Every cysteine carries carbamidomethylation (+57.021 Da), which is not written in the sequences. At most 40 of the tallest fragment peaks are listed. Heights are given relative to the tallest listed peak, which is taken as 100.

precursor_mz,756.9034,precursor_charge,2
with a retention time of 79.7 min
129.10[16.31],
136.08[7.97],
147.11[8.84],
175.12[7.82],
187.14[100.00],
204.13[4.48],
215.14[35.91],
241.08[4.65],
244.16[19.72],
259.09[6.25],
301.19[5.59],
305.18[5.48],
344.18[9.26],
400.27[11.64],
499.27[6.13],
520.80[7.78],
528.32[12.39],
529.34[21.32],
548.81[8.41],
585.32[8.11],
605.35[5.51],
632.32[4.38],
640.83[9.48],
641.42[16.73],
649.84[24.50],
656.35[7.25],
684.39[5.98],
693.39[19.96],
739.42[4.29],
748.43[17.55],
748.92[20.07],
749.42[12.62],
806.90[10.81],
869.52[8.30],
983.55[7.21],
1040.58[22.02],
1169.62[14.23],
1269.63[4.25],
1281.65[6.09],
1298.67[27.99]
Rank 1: TIEEGNLDIQRPK
How sure: 0.99
Could also be: none in contention
Formula: C64H109N19O23 | Monoisotopic mass: 1511.7944 Da | From protein: Nuclear inhibitor of protein phosphatase 1 (PPP1R8, Q12972) | Species: Homo sapiens
Ion assignments: y1-H2O+ 129.10 | y1+ 147.11 | a2+ 187.14 | b2+ 215.14 | internal EE-H2O 241.08 | y2+ 244.16 | internal EE 259.09 | b3+ 344.18 | y3+ 400.27 | y9++ 520.80 | y4+ 528.32 | y10++ 585.32 | y11-H2O++ 640.83 | y5+ 641.42 | y11++ 649.84 | y6-NH3+ 739.42 | y7+ 869.52 | y8+ 983.55 | y9+ 1040.58 | y10+ 1169.62 | b11+ 1269.63 | y11-NH3+ 1281.65 | y11+ 1298.67

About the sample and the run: Sample organism: Homo sapiens. Conditions of this sample: strain: K562; treatment: none (nuclear proteome); extract: nuclear extract, FASP digest; method: label-free, UPS2 spike-in. Fragmentation method: HCD.